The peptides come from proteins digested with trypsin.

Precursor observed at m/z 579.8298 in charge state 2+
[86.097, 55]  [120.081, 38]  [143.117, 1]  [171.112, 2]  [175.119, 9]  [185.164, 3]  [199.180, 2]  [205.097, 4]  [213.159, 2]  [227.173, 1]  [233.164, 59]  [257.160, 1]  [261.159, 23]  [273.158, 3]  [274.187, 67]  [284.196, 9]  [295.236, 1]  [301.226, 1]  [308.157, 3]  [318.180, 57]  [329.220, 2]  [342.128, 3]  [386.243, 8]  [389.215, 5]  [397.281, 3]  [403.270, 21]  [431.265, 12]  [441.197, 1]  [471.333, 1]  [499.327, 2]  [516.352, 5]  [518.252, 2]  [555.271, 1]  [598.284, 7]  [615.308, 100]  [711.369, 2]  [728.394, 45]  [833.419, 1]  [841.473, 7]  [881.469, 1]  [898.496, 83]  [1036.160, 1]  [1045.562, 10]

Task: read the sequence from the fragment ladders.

The precursor's neutral mass is 1157.645 Da, given m/z 579.8298 and charge 2+.

Stepping through the y ions from the C-terminus, beginning from water plus a proton (19.018):
y1 175.119: +156.101 = R
y2 274.187: +99.068 = V
y3 389.215: +115.028 = D
y4 518.252: +129.037 = E
y5 615.308: +97.056 = P
y6 728.394: +113.086 = L/I
y7 841.473: +113.079 = L/I
y8 898.496: +57.023 = G
y9 1045.562: +147.066 = F
From the end of the y ladder to the whole peptide (MH+): 113.09 = L/I

b ions in order from the N-terminus, measured from a proton (1.007):
b2 261.159: +260.152 = tentatively F + L/I, order unknown
b3 318.180: +57.021 = G
b4 431.265: +113.085 = L/I

The peptide that matches is LFGLLPEDVR, with a calculated mass of 1157.644 Da. Caveat: nothing in these steps tells L from I.

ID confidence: 99%
Matched peaks: immonium L/I (86.097), immonium F (120.081), int(GL-CO) (143.117), int(GL) (171.112), y1 (175.119), int(LL-CO) (199.180), int(FG) (205.097), int(LL) (227.173), a2 (233.164), y2-NH3 (257.160), b2 (261.159), y2 (274.187), int(GLL) (284.196), y5++ (308.157), b3 (318.180), int(PED) (342.128), y3 (389.215), a4 (403.270), b4 (431.265), int(PEDV) (441.197), y4 (518.252), y5-NH3 (598.284), y5 (615.308), y6-NH3 (711.369), y6 (728.394), y7 (841.473), y8-NH3 (881.469), y8 (898.496), y9 (1045.562)